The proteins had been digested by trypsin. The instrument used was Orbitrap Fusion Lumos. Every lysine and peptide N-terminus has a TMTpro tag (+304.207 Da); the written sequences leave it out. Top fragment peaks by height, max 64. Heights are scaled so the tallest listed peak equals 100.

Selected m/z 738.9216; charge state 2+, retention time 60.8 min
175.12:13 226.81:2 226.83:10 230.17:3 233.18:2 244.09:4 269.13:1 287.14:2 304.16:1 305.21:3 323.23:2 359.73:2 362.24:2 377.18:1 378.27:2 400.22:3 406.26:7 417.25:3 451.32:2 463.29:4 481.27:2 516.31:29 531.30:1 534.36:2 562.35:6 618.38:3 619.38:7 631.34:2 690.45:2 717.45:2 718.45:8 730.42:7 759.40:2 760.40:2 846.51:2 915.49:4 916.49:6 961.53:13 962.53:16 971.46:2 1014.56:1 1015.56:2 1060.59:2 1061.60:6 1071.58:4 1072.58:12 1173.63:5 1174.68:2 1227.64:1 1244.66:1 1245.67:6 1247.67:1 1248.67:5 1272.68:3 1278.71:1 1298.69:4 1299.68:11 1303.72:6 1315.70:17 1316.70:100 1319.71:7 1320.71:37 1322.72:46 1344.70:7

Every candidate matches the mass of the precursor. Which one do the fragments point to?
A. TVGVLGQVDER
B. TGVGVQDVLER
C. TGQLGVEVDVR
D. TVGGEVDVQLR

TGVGVQDVLER, candidate B. Matched b and y ions stand at 6 for A, 17 for B, 5 for C and 6 for D.

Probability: 99%
Labelled peaks: 175.12 y1, 304.16 y2, 417.25 y3, 516.31 y4, 631.34 y5, 759.40 y6, 915.49 y8, 1014.56 y9, 1071.58 y10, 406.26 b1, 463.29 b2, 562.35 b3, 619.38 b4, 718.45 b5, 846.51 b6, 961.53 b7, 1060.59 b8, 287.14 y2-NH3, 400.22 y3-NH3, 378.27 a1, 534.36 a3, 690.45 a5, 730.42 parent-NH3(2+), 305.21 intact tag
Another precursor seems to contribute: IEAVTGEGAIATVHADSDR, charge 3, m/z 739.39; its peaks: 377.18 y3, 618.38 b3, 717.45 b4, 971.46 y9